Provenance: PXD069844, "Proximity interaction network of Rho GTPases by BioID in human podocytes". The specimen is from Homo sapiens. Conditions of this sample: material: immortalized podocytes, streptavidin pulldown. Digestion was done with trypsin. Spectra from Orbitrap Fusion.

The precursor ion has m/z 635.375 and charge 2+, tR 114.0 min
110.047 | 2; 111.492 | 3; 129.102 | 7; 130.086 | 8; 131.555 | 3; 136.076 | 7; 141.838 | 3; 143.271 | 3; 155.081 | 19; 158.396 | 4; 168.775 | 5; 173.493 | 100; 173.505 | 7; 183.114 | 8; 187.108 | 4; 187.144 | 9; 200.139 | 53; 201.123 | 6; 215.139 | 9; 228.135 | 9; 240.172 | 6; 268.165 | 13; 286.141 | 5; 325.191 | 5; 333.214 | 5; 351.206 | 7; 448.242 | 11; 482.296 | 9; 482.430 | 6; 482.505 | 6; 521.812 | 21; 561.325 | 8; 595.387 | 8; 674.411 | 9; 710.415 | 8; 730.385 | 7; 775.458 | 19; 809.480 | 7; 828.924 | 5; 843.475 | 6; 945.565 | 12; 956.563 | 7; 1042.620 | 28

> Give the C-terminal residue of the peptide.
K (lysine).

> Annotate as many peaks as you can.
333.21 -> y3 +VSK, 448.24 -> y4 +N(deam), 561.33 -> y5 +L, 674.41 -> y6 +L, 775.46 -> y7 +T, 945.57 -> y9 +GI, 1042.62 -> y10 +P, 521.81 -> y10(2+), 228.14 -> b2 +NI, 325.19 -> b3 +P, 129.10 -> y1-H2O, 130.09 -> y1-NH3, 200.14 -> a2, 268.17 -> int. IPG, 482.30 -> int. PGITL, 595.39 -> int. PGITLL

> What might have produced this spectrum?
NIPGITLLN(deam)VSK (prob. 99%)

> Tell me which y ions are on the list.
y3, y4, y5, y6, y7, y9 and y10.

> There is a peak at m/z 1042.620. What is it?
Peak at m/z 1042.620, assigned y10: the last 10 residues (PGITLLNVSK), charge 1+.

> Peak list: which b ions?
b2 and b3.